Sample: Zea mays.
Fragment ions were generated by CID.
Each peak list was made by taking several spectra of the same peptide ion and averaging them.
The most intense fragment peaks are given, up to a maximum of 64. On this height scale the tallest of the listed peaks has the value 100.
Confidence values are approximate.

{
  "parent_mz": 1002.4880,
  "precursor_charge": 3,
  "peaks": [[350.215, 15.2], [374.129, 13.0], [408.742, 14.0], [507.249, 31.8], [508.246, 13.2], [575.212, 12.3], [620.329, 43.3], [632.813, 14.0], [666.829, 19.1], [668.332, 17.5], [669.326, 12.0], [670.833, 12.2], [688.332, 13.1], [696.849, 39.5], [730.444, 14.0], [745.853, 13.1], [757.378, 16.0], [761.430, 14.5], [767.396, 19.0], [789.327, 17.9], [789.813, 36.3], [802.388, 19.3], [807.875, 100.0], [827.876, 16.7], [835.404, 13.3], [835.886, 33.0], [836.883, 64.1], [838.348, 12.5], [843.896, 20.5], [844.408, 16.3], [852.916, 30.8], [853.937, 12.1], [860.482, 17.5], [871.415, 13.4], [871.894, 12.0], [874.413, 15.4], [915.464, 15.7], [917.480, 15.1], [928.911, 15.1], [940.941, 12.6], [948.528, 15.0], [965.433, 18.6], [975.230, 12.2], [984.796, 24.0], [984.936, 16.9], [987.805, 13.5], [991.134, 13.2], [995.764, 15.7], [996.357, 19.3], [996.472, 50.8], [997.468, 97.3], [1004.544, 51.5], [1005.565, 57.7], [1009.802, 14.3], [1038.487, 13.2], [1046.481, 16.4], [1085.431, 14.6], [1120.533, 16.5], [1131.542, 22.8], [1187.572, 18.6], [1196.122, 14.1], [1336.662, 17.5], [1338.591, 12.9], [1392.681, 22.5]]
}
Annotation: 507.249 y4; 620.329 y5; 767.396 y6; 1187.572 y10; 835.886 y15^2+; 871.415 y16^2+; 928.911 y17^2+; 350.215 b3; 761.430 b8; 860.482 b9; 632.813 b13^2+; 668.332 b14^2+; 1392.681 b15; 696.849 b15^2+; 802.388 b17^2+; 852.916 b18^2+; 1046.481 b22^2+; 1131.542 b12-H2O; 688.332 b15-NH3^2+; 843.896 b18-H2O^2+; 844.408 b18-NH3^2+; 996.472 p-H2O^3+; 508.246 y4 isotope
Suggested sequence: LVHTGPGVVSMAN[Deamidated]AGPNTNGSQ[Deamidated]FFIC[Carbamidomethyl]TVK (prob. 0.55); or LVHTGPGVVSMAN[Deamidated]AGPNTN[Deamidated]GSQFFIC[Carbamidomethyl]TVK (prob. 0.45)
The doubt is over which residue is modified.